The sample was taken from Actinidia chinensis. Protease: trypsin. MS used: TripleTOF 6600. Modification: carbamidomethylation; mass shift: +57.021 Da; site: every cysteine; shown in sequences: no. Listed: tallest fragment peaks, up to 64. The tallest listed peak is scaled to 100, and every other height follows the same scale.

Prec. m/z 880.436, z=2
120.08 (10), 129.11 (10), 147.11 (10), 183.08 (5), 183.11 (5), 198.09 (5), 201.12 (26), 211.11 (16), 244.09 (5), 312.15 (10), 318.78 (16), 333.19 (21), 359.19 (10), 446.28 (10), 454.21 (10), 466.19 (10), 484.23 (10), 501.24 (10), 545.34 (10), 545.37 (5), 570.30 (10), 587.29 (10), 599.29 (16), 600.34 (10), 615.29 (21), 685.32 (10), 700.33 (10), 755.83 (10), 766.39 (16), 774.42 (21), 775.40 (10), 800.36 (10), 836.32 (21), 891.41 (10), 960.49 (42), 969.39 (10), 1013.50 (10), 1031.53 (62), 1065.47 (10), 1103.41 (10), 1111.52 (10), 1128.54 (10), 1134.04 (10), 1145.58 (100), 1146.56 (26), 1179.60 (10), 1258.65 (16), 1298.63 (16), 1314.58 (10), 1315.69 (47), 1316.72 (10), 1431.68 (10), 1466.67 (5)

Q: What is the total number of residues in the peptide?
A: Its length is 15 residues.

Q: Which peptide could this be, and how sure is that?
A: EVTDGLNAWNDVLWK (0.99)

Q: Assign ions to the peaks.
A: {"y9": 1145.58, "y8": 1031.53, "y11": 1315.69, "y7": 960.49, "a2": 201.12, "y6": 774.42, "y2": 333.19, "b6": 615.29, "b2-H2O": 211.11, "y13(2+)": 766.39, "y10": 1258.65, "y11-NH3": 1298.63, "y1": 147.11, "b3-H2O": 312.15, "y3": 446.28, "y4": 545.34, "b8": 800.36, "y8-H2O": 1013.50, "y9-NH3": 1128.54, "b12": 1314.58}

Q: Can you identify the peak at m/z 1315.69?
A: At m/z 1315.69 the ion is y11, which denotes the last 11 residues (GLNAWNDVLWK), charge 1+.